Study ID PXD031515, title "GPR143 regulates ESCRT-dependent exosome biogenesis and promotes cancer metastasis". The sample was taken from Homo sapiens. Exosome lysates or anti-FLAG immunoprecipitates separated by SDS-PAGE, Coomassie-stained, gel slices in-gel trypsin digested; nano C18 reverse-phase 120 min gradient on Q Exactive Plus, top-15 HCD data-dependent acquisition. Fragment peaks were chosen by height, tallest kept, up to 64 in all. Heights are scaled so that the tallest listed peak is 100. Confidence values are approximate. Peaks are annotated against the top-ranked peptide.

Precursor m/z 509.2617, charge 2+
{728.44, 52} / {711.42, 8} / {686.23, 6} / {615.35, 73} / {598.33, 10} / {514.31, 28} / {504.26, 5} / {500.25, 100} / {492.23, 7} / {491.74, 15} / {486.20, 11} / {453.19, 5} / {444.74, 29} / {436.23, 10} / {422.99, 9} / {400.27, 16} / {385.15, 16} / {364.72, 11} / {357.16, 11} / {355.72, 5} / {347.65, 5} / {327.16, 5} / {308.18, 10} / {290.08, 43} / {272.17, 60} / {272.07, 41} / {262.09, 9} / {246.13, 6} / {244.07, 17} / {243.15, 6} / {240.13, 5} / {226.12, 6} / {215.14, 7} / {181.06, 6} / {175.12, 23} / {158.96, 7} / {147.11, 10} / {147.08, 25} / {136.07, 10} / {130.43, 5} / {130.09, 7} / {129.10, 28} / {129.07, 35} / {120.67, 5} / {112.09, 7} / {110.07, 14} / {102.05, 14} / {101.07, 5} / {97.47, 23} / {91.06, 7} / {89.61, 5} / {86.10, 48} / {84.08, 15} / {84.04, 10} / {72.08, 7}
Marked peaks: {"84.04": "Imm-E-H2O", "84.08": "Imm-K-NH3", "86.10": "Imm-L/I", "102.05": "a1", "112.09": "Imm-R-NH3", "175.12": "y1", "215.14": "int LT", "243.15": "int NK", "262.09": "a2", "272.07": "b2-H2O", "272.17": "y2", "290.08": "b2", "308.18": "y5++", "355.72": "y6-H2O++", "364.72": "y6++", "385.15": "b3-H2O", "400.27": "y3", "436.23": "y7-NH3++", "444.74": "y7++", "486.20": "b4-H2O", "500.25": "precursor-H2O++", "514.31": "y4", "598.33": "y5-NH3", "615.35": "y5", "728.44": "y6"}
Interpretation: EC[Carbamidomethyl]LTNKPR
Chance of being right: 99%
Modified residues: carbamidomethylation on C2; Theoretical neutral mass: 1016.5073 Da; Intensity explained: 68%; Cleavages seen: 7 of 7; Protein match: DNA repair protein RAD51 homolog 3 (RAD51C, O43502); Protein's organism: Homo sapiens; Measured neutral mass: 1016.509 Da